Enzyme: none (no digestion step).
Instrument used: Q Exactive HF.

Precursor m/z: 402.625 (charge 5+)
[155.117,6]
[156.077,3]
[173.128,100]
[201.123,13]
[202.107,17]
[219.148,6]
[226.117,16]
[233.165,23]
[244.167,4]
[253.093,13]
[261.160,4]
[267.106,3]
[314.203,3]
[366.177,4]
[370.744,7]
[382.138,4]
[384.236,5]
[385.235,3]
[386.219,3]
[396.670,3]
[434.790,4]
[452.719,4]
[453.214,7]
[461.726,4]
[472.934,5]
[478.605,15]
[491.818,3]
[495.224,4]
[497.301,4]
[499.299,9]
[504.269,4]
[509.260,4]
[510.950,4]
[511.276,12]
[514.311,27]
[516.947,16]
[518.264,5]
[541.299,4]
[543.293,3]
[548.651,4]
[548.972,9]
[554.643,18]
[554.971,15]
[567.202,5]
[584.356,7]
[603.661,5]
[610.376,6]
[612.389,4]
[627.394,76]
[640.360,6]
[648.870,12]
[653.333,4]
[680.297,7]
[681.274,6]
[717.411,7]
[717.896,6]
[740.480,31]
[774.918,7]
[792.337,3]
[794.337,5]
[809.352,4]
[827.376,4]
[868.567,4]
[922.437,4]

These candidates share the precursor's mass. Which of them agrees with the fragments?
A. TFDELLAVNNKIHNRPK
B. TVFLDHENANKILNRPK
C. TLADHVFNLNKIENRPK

B fits best. Matches among the b and y ions: 2 for A, 18 for B and 2 for C.

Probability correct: 99%
What each peak is: 173.128 (a2) | 627.394 (y5) | 740.480 (y6) | 514.311 (y4) | 233.165 (internal FL-CO) | 554.643 (y14+++) | 516.947 (y13+++) | 478.605 (y12+++) | 253.093 (internal DH) | 201.123 (b2) | 648.870 (y11++) | 717.411 (y12++) | 774.918 (y13++) | 584.356 (y10++) | 370.744 (y6++) | 610.376 (y5-NH3) | 640.360 (y11-NH3++) | 384.236 (internal LNR) | 603.661 (y15+++) | 366.177 (internal LDH) | 868.567 (y7) | 495.224 (internal LDHE) | 434.790 (y7++) | 382.138 (internal DHE) | 261.160 (internal FL) | 244.167 (y2) | 314.203 (y5++) | 491.818 (y8++)